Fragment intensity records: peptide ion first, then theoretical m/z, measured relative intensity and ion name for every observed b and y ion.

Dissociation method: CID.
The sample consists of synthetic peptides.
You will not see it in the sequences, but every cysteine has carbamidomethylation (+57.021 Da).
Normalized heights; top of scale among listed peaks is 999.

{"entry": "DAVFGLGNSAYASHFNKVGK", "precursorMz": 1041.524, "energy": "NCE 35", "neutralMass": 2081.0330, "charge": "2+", "ms2": [[303.203, 32, "y3"], [431.298, 79, "y4"], [433.208, 48, "b4"], [490.230, 48, "b5"], [545.341, 95, "y5"], [575.804, 63, "y10^2"], [603.314, 127, "b6"], [660.335, 63, "b7"], [692.409, 238, "y6"], [695.823, 63, "b14^2"], [711.860, 16, "y13^2"], [740.371, 95, "y14^2"], [774.378, 32, "b8"], [796.913, 159, "y15^2"], [825.423, 349, "y16^2"], [826.379, 79, "b16^2"], [829.468, 190, "y7"], [861.410, 79, "b9"], [890.426, 317, "b17^2"], [898.958, 793, "y17^2"], [916.500, 380, "y8"], [932.447, 63, "b10"], [939.960, 999, "b18^2"], [948.492, 428, "y18^2"], [968.471, 317, "b19^2"], [984.010, 824, "y19^2"], [987.537, 555, "y9"], [1095.510, 63, "b11"], [1150.600, 349, "y10"], [1166.548, 63, "b12"], [1221.637, 238, "y11"], [1253.580, 48, "b13"], [1308.670, 238, "y12"], [1390.639, 127, "b14"], [1422.712, 127, "y13"], [1479.734, 523, "y14"], [1537.707, 159, "b15"], [1592.818, 32, "y15"], [1649.839, 190, "y16"], [1651.750, 111, "b16"], [1779.845, 143, "b17"], [1796.908, 48, "y17"], [1878.913, 32, "b18"]]}

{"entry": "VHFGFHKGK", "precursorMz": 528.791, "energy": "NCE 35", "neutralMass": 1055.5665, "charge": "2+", "ms2": [[204.134, 60, "y2"], [237.135, 509, "b2"], [332.229, 50, "y3"], [384.203, 260, "b3"], [410.727, 30, "y7^2"], [427.227, 100, "b7^2"], [441.224, 30, "b4"], [455.738, 60, "b8^2"], [469.288, 70, "y4"], [479.256, 480, "y8^2"], [588.293, 50, "b5"], [616.357, 30, "y5"], [673.378, 280, "y6"], [725.352, 110, "b6"], [820.446, 999, "y7"], [853.447, 160, "b7"], [910.468, 50, "b8"]]}

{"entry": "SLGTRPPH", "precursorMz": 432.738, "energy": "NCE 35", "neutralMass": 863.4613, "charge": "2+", "ms2": [[156.077, 40, "y1"], [201.123, 240, "b2"], [253.130, 10, "y2"], [258.145, 30, "b3"], [306.677, 20, "b6^2"], [332.680, 190, "y6^2"], [350.182, 170, "y3"], [355.203, 80, "b7^2"], [359.193, 30, "b4"], [389.222, 140, "y7^2"], [506.283, 70, "y4"], [515.294, 190, "b5"], [607.331, 80, "y5"], [664.353, 999, "y6"], [709.399, 20, "b7"]]}

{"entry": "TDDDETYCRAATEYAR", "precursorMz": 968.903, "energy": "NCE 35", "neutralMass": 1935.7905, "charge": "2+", "ms2": [[409.219, 80, "y3"], [538.262, 20, "y4"], [549.261, 10, "y9^2"], [630.793, 30, "y10^2"], [639.310, 40, "y5"], [681.317, 240, "y11^2"], [700.275, 10, "b12^2"], [710.347, 60, "y6"], [745.838, 929, "y12^2"], [764.796, 10, "b13^2"], [781.384, 130, "y7"], [803.352, 719, "y13^2"], [840.289, 10, "b7"], [860.865, 999, "y14^2"], [918.379, 20, "y15^2"], [937.485, 50, "y8"], [1156.421, 30, "b9"], [1227.458, 10, "b10"], [1298.495, 30, "b11"], [1528.586, 80, "b13"], [1762.686, 40, "b15"]]}

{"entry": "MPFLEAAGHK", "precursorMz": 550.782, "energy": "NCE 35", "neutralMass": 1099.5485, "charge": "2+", "ms2": [[229.101, 30, "b2"], [284.172, 10, "y2"], [341.193, 40, "y3"], [376.169, 190, "b3"], [412.230, 60, "y4"], [436.735, 260, "y8^2"], [477.729, 40, "b9^2"], [483.267, 140, "y5"], [485.261, 999, "y9^2"], [489.253, 70, "b4"], [612.310, 290, "y6"], [618.296, 60, "b5"], [689.333, 30, "b6"], [725.394, 270, "y7"], [760.370, 30, "b7"], [817.391, 20, "b8"], [872.462, 310, "y8"], [954.450, 80, "b9"], [969.515, 230, "y9"]]}

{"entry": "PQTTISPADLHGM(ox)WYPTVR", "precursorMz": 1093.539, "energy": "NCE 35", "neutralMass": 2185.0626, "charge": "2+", "ms2": [[327.166, 43, "b3"], [428.214, 43, "b4"], [472.288, 434, "y4"], [541.298, 130, "b5"], [628.330, 87, "b6"], [635.351, 261, "y5"], [779.877, 87, "y13^2"], [821.430, 174, "y6"], [823.393, 87, "y14^2"], [911.447, 478, "b9"], [930.459, 174, "y16^2"], [968.466, 87, "y7"], [980.983, 391, "y17^2"], [1006.483, 43, "b18^2"], [1024.531, 87, "b10"], [1025.487, 565, "y8"], [1045.012, 43, "y18^2"], [1161.590, 478, "b11"], [1162.546, 521, "y9"], [1218.611, 87, "b12"], [1275.630, 782, "y10"], [1365.647, 87, "b13"], [1390.657, 174, "y11"], [1461.694, 43, "y12"], [1551.726, 130, "b14"], [1558.747, 999, "y13"], [1645.779, 869, "y14"], [1714.789, 348, "b15"], [1758.863, 87, "y15"]]}